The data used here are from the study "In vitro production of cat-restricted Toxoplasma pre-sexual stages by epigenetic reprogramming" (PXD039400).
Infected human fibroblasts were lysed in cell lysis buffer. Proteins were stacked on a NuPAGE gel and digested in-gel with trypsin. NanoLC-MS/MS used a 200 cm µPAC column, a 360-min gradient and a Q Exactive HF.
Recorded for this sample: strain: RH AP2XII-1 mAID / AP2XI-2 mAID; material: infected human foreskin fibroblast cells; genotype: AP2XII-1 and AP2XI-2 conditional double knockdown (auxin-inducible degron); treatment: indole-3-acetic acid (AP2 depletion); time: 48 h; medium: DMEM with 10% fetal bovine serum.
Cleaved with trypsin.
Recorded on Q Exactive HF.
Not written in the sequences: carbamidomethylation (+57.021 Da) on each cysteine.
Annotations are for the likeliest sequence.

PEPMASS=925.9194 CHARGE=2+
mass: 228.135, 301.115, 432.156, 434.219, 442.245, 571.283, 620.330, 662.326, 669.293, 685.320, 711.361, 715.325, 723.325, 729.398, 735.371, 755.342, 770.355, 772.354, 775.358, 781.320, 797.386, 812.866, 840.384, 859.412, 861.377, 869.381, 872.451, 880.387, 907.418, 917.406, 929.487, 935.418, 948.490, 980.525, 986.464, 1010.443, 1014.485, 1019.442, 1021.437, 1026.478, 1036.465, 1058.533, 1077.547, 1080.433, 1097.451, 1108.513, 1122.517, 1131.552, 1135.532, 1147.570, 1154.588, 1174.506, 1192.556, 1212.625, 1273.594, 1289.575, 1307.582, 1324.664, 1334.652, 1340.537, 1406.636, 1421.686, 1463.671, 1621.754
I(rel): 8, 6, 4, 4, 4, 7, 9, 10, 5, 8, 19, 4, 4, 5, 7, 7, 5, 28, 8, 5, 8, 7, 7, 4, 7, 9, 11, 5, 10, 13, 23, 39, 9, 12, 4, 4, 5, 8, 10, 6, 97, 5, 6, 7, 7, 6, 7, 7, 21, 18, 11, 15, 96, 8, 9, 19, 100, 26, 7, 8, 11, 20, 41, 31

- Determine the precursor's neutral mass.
  It is 1849.824 Da, since (m/z − 1.00728) × 2 gives that value.

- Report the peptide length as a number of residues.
  It contains 16 residues.

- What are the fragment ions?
  434.219,y3
571.283,y4
685.320,y5
772.354,y6
935.418,y7
1036.465,y8
1135.532,y9
1192.556,y10
1307.582,y11
1463.671,y13
869.381,y15^2
228.135,b2
1019.442,y8-NH3
1289.575,y11-H2O
917.406,parent-NH3^2
432.156,internal CGVD

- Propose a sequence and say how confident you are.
  LNCGVDGVTYSNHCVR
Match probability: 0.99

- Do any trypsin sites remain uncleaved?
  Missed cleavages: none.

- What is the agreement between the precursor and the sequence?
  The error is +2.3 ppm relative to the theoretical m/z of 925.9173.